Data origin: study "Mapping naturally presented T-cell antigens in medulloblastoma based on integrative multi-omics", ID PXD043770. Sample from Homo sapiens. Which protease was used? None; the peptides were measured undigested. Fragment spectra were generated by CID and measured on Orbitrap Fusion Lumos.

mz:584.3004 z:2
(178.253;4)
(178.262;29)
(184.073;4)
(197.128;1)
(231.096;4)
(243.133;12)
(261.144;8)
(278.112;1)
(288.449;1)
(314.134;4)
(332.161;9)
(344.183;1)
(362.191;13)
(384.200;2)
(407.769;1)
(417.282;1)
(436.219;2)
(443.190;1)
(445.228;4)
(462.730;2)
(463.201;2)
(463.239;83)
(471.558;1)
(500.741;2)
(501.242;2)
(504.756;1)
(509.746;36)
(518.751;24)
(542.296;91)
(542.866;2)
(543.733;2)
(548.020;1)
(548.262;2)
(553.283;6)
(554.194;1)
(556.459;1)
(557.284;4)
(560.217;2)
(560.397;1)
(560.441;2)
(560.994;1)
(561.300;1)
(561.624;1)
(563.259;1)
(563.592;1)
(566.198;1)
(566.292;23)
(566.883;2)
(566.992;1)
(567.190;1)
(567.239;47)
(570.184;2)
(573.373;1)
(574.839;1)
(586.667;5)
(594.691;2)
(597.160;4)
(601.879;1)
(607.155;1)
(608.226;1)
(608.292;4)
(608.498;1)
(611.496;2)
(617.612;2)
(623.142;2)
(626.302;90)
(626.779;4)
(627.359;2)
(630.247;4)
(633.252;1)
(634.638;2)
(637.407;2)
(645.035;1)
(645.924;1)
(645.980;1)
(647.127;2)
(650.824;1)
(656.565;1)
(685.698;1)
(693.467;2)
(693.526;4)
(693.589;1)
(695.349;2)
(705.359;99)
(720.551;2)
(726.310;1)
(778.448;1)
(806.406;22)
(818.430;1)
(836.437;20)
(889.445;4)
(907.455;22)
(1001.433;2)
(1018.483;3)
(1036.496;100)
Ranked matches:
  APYPLYTTEL	0.99
PTMs: none
Molecular formula: C56H82N10O17
Monoisotopic mass: 1166.5859 Da
Share of listed intensity explained: 67%
Observed mass: 1166.586 Da
Residues the ladder does not order: A1-Y3, P4-L5
Peaks accounted for:
b9 1036.496
b6 705.359
b5 542.296
y5 626.302
y4 463.239
b8 907.455
b7 806.406
y7 836.437
y3 362.191
y2-H2O 243.133
b3 332.161
y2 261.144
b8-H2O 889.445
internal TE 231.096
y4-H2O 445.228
y5-H2O 608.292
b9-H2O 1018.483
y7-H2O 818.430
y3-H2O 344.183